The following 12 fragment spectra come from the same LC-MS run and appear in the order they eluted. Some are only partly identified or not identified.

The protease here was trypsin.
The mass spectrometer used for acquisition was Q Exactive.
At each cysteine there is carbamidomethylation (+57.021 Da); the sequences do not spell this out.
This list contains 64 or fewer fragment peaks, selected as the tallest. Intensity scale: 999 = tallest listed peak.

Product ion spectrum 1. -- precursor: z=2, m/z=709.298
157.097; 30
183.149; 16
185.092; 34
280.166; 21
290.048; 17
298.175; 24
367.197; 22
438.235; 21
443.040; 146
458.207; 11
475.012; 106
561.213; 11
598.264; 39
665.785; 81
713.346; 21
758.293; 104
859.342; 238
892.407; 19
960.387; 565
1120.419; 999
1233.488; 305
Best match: SPICTTCCAGYK
Match confidence: very high
Lower-ranked matches: none in contention
Explained intensity: 77%
Backbone bonds with an ion: 9 of 11
Observed mass: 1416.581 Da
Assigned peaks:
| m/z | ion |
|---|---|
| 157.097 | a2 |
| 185.092 | b2 |
| 280.166 | b3-H2O |
| 298.175 | b3 |
| 367.197 | y3 |
| 438.235 | y4 |
| 458.207 | b4 |
| 598.264 | y5 |
| 665.785 | y11²⁺ |
| 758.293 | y6 |
| 859.342 | y7 |
| 960.387 | y8 |
| 1120.419 | y9 |

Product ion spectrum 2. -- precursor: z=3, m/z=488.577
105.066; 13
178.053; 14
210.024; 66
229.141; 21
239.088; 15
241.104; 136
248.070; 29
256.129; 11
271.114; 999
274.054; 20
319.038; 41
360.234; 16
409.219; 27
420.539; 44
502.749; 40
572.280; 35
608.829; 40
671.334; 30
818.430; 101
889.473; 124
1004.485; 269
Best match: SCVLDASEELGKR
Match confidence: high
Lower-ranked matches: none in contention
Explained intensity: 30%
Backbone bonds with an ion: 5 of 12
Observed mass: 1462.709 Da
Assigned peaks:
| m/z | ion |
|---|---|
| 248.070 | b2 |
| 360.234 | y3 |
| 502.749 | y9²⁺ |
| 608.829 | y11²⁺ |
| 818.430 | y7 |
| 889.473 | y8 |
| 1004.485 | y9 |

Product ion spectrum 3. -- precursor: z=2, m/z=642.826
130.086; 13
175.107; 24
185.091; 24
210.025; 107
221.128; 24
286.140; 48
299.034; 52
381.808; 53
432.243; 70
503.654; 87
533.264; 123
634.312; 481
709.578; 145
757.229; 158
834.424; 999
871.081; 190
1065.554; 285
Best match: TTTFSITAETGR
Match confidence: high
Lower-ranked matches: none in contention
Explained intensity: 59%
Backbone bonds with an ion: 3 of 11
Observed mass: 1283.637 Da
Assigned peaks:
| m/z | ion |
|---|---|
| 175.107 | a2 |
| 185.091 | b2-H2O |
| 286.140 | b3-H2O |
| 533.264 | y5 |
| 634.312 | y6 |
| 834.424 | y8 |

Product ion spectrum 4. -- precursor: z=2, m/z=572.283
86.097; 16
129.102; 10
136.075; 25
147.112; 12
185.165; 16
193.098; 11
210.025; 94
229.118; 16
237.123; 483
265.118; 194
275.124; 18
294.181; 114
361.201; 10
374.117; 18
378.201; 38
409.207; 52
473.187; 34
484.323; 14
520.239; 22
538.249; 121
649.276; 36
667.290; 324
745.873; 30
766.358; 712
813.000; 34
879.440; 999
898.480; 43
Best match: TYIVEEDFK
Match confidence: very high
Lower-ranked matches: none in contention
Explained intensity: 92%
Backbone bonds with an ion: 7 of 8
Observed mass: 1142.551 Da
Assigned peaks:
| m/z | ion |
|---|---|
| 86.097 | imm. L/I |
| 129.102 | y1-H2O |
| 136.075 | imm. Y |
| 147.112 | y1 |
| 229.118 | int(VE) |
| 237.123 | a2 |
| 265.118 | b2 |
| 294.181 | y2 |
| 374.117 | int(EED) |
| 378.201 | b3 |
| 409.207 | y3 |
| 473.187 | int(VEED) |
| 520.239 | y4-H2O |
| 538.249 | y4 |
| 649.276 | y5-H2O |
| 667.290 | y5 |
| 766.358 | y6 |
| 879.440 | y7 |

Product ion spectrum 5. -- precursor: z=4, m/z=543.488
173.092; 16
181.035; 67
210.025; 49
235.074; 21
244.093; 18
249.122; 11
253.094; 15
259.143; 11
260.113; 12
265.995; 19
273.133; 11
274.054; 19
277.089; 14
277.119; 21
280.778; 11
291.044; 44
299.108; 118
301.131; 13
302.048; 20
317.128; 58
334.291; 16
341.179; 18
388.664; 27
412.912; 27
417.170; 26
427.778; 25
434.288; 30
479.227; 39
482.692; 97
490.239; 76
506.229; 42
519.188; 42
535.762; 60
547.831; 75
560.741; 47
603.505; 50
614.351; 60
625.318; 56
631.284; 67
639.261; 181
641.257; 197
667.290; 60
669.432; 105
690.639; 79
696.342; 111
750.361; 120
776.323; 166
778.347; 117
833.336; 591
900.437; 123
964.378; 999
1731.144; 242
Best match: TAGTHYFICGVMGHCSGGMK
Match confidence: very high
Lower-ranked matches: none in contention
Explained intensity: 58%
Backbone bonds with an ion: 10 of 19
Observed mass: 2169.923 Da
Assigned peaks:
| m/z | ion |
|---|---|
| 173.092 | b2 |
| 273.133 | int(HY-CO) |
| 301.131 | int(HY) |
| 317.128 | int(CGV) |
| 388.664 | y7²⁺ |
| 417.170 | y8²⁺ |
| 479.227 | y5 |
| 482.692 | y9²⁺ |
| 560.741 | y11²⁺ |
| 631.284 | b6 |
| 639.261 | y6 |
| 690.639 | y19³⁺ |
| 750.361 | a7 |
| 776.323 | y7 |
| 778.347 | b7 |
| 833.336 | y8 |
| 964.378 | y9 |

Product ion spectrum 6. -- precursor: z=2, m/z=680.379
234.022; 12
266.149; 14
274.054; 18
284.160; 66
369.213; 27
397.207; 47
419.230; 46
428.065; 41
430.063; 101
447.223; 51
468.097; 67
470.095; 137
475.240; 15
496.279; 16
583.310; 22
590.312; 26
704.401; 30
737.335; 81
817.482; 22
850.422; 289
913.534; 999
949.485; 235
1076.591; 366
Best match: SPVYPLISGDLAK
Match confidence: high
Lower-ranked matches: none in contention
Explained intensity: 58%
Backbone bonds with an ion: 3 of 12
Observed mass: 1358.743 Da
Assigned peaks:
| m/z | ion |
|---|---|
| 266.149 | b3-H2O |
| 284.160 | b3 |
| 419.230 | a4 |
| 447.223 | b4 |
| 583.310 | int(PLISGD) |
| 590.312 | y6 |
| 913.534 | y9 |
| 1076.591 | y10 |

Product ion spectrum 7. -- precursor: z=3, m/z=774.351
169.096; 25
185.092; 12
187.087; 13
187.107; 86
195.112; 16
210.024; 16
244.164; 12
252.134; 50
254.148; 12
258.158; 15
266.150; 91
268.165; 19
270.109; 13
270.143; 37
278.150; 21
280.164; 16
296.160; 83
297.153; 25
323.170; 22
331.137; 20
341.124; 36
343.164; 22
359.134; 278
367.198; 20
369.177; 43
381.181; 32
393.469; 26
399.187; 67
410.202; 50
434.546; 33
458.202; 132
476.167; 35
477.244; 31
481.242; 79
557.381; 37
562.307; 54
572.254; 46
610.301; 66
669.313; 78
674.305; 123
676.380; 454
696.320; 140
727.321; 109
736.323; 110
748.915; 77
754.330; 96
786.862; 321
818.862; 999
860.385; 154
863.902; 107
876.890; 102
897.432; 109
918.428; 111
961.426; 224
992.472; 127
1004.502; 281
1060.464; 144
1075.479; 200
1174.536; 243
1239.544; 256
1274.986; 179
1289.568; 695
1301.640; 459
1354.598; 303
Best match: DGWVLNPSVDYNTWSQHM[Oxidation]R
Match confidence: high
Lower-ranked matches: none in contention
Explained intensity: 47%
Backbone bonds with an ion: 7 of 18
Observed mass: 2320.031 Da
Assigned peaks:
| m/z | ion |
|---|---|
| 258.158 | y2-CH4SO |
| 331.137 | a3 |
| 341.124 | b3-H2O |
| 359.134 | b3 |
| 399.187 | int(PSVD) |
| 458.202 | b4 |
| 610.301 | y5-CH4SO |
| 674.305 | y5 |
| 786.862 | y13-CH4SO²⁺ |
| 818.862 | y13²⁺ |
| 860.385 | y6 |
| 897.432 | y7-CH4SO |
| 961.426 | y7 |
| 1075.479 | y8 |
| 1174.536 | y9-CH4SO |
| 1289.568 | y10-CH4SO |

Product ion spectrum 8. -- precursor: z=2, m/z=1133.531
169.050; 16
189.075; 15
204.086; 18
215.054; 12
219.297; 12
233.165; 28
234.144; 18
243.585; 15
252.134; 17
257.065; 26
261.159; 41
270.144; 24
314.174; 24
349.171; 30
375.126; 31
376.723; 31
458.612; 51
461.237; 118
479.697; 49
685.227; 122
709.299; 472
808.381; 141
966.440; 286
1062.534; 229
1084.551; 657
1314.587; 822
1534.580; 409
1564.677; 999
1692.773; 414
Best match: FLEALQSYSNFGTVGSTDDSK
Match confidence: high
Lower-ranked matches: none in contention
Explained intensity: 58%
Backbone bonds with an ion: 9 of 20
Observed mass: 2265.047 Da
Assigned peaks:
| m/z | ion |
|---|---|
| 233.165 | a2 |
| 234.144 | y2 |
| 261.159 | b2 |
| 349.171 | y3 |
| 461.237 | b4 |
| 709.299 | y7 |
| 808.381 | y8 |
| 966.440 | y10 |
| 1314.587 | y13 |
| 1564.677 | y15 |

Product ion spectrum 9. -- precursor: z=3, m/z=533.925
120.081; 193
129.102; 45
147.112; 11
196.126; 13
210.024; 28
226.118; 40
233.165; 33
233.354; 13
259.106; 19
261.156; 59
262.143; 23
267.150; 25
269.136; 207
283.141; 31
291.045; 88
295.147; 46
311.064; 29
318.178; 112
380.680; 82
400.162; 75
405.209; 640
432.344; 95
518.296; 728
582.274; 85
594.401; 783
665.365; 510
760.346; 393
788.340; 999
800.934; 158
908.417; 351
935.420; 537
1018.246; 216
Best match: FDHSGPFFFISGNK
Match confidence: very high
Lower-ranked matches: none in contention
Explained intensity: 66%
Backbone bonds with an ion: 8 of 13
Observed mass: 1598.753 Da
Assigned peaks:
| m/z | ion |
|---|---|
| 120.081 | imm. F |
| 129.102 | y1-H2O |
| 147.112 | y1 |
| 259.106 | int(SGN) |
| 261.156 | y2 |
| 267.150 | int(FF-CO) |
| 295.147 | int(FF) |
| 318.178 | y3 |
| 400.162 | b3 |
| 405.209 | y4 |
| 518.296 | y5 |
| 665.365 | y6 |
| 760.346 | a7 |
| 788.340 | b7 |
| 935.420 | b8 |

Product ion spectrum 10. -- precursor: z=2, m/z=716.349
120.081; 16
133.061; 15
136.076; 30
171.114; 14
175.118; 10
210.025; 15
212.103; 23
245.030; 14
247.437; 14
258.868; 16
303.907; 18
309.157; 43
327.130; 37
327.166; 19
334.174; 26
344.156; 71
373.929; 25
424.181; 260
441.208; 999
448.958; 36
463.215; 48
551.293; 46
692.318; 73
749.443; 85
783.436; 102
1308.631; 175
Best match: YGIELQWTPPNN
Match confidence: high
Lower-ranked matches: none in contention
Explained intensity: 70%
Backbone bonds with an ion: 5 of 11
Observed mass: 1430.683 Da
Assigned peaks:
| m/z | ion |
|---|---|
| 133.061 | y1 |
| 136.076 | imm. Y |
| 171.114 | int(GI) |
| 212.103 | int(PN) |
| 309.157 | int(PPN) |
| 327.130 | y3-NH3 |
| 334.174 | b3 |
| 344.156 | y3 |
| 424.181 | y4-NH3 |
| 441.208 | y4 |
| 463.215 | b4 |

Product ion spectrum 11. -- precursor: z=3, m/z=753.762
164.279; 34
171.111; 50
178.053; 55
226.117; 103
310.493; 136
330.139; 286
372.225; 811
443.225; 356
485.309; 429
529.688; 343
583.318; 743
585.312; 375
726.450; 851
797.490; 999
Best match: NSQLLPSLGIDPNLAIQLPQK
Match confidence: high
Lower-ranked matches: none in contention
Explained intensity: 70%
Backbone bonds with an ion: 6 of 20
Observed mass: 2258.264 Da
Assigned peaks:
| m/z | ion |
|---|---|
| 171.111 | int(LG) |
| 226.117 | int(PQ) |
| 330.139 | b3 |
| 372.225 | y3 |
| 443.225 | b4 |
| 485.309 | y4 |
| 726.450 | y6 |
| 797.490 | y7 |

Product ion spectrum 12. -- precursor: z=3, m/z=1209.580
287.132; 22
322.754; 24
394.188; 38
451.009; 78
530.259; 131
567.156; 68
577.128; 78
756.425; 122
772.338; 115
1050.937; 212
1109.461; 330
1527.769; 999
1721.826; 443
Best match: LSKPDEQCCPSLAGLLESNPICLCQLLGNPDK
Match confidence: low
Lower-ranked matches: none in contention
Observed mass: 3625.718 Da
Assigned peaks:
| m/z | ion |
|---|---|
| 530.259 | y5 |
| 756.425 | y7 |
| 772.338 | b14²⁺ |
| 1527.769 | y13 |